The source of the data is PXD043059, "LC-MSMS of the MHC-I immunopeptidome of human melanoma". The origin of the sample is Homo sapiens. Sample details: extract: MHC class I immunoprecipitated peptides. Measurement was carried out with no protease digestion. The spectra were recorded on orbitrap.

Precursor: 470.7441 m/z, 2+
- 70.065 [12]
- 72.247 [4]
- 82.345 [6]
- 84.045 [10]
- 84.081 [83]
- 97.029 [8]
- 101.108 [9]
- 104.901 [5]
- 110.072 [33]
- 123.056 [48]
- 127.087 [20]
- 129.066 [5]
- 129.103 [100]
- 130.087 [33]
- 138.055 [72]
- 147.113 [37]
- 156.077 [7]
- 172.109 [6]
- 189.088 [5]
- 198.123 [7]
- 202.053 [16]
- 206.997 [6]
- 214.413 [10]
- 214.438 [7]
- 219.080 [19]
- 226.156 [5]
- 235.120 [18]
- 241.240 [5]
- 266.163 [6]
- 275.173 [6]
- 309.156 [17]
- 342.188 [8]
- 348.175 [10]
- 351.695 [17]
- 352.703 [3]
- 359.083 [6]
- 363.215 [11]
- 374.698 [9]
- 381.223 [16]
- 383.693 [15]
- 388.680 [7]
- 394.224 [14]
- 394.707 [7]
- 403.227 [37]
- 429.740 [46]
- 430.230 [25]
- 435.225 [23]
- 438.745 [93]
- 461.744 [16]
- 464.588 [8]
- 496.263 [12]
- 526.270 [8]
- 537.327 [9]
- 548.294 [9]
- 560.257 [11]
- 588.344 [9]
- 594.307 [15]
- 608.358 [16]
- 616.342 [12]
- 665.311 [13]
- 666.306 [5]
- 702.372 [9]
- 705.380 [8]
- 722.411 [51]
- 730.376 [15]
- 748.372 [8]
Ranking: {"AM[+15.9949]NARPHK": "99%"}
Intensity explained: 55%
Bonds covered: 6 of 7
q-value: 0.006
Fragment assignments: 129.103 -> y1-H2O, 438.745 -> precursor-CH4SO++, 84.081 -> imm K-NH3, 722.411 -> y6, 147.113 -> y1, 403.227 -> y7-CH4SO++, 110.072 -> imm H, 130.087 -> y1-NH3, 435.225 -> y7++, 219.080 -> b2, 381.223 -> y3, 608.358 -> y5, 461.744 -> precursor-H2O++, 730.376 -> b7-CH4SO, 496.263 -> b5-CH4SO, 70.065 -> imm P, 363.215 -> y3-H2O, 560.257 -> b5, 537.327 -> y4, 101.108 -> imm K, 705.380 -> y6-NH3, 342.188 -> internal NAR, 388.680 -> b7-H2O++, 266.163 -> y2-H2O